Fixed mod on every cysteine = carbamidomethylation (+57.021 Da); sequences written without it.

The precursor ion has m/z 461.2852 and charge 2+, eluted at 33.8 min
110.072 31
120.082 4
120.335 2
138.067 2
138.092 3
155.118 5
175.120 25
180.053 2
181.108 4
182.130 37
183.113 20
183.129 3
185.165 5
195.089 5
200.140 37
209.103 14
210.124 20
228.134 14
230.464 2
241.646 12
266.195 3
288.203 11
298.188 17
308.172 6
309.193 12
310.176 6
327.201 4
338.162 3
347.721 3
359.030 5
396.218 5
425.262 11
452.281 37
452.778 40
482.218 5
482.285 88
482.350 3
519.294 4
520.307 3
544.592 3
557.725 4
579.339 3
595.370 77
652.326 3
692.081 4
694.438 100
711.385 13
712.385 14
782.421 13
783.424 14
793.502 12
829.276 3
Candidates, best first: {"QVVLGHLR": 0.99}
Theoretical neutral mass: 920.5556 Da
Precursor error: +0.3 ppm
From protein: 3-ketoacyl-CoA thiolase, peroxisomal (ACAA1, P09110)
Location: 5-12
Species: Homo sapiens
Identified fragments: y(1) = 175.120; y(2) = 288.203; y(3) = 425.262; y(4) = 482.285; y(4)^2 = 241.646; y(5) = 595.370; y(5)^2 = 298.188; y(6) = 694.438; y(6)^2 = 347.721; y(7) = 793.502; b(2) = 228.134; b(3) = 327.201; b(2)-H2O = 210.124; b(3)-H2O = 309.193; b(3)-NH3 = 310.176; a(2) = 200.140; precursor-H2O^2 = 452.281; precursor-NH3^2 = 452.778; int. GH = 195.089; int. LGH = 308.172; immonium H = 110.072

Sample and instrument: The sample under study is from Homo sapiens. Fragmentation: HCD.